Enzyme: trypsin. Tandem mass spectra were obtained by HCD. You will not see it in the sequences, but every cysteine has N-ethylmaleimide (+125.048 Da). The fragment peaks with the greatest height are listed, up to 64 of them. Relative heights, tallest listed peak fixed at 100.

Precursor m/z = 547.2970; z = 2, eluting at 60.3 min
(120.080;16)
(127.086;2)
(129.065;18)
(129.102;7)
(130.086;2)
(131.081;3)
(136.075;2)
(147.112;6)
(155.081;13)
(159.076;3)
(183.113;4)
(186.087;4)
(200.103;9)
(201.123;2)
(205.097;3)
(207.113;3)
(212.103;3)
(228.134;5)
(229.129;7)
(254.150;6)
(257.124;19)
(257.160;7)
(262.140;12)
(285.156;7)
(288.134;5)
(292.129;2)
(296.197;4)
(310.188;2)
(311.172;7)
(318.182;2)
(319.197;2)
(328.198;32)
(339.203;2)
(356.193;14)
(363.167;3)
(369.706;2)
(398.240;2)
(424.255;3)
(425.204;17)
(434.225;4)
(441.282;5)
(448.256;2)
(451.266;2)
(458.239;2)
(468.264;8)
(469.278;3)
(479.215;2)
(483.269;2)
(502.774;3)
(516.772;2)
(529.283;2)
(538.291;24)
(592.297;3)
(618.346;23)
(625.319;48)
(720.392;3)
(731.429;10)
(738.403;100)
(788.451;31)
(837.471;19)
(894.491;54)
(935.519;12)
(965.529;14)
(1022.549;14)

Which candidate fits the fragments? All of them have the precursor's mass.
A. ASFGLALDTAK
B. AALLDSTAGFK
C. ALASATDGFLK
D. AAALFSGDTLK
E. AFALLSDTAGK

Answer: A, ASFGLALDTAK. Count the b and y ions that match: 11 for A, 2 for B, 2 for C, 2 for D and 2 for E.

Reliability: confident, 99%
Annotation: imm(F) = 120.080, y1-H2O = 129.102, y1-NH3 = 130.086, a2 = 131.081, y1 = 147.112, b2 = 159.076, y2-NH3 = 201.123, b3-H2O = 288.134, int(SFG) = 292.129, int(FGL) = 318.182, y3 = 319.197, b4 = 363.167, y4 = 434.225, b5-H2O = 458.239, y9++ = 468.264, y10-H2O++ = 502.774, p-H2O++ = 538.291, y6 = 618.346, y7 = 731.429, y8 = 788.451, y9 = 935.519, y10 = 1022.549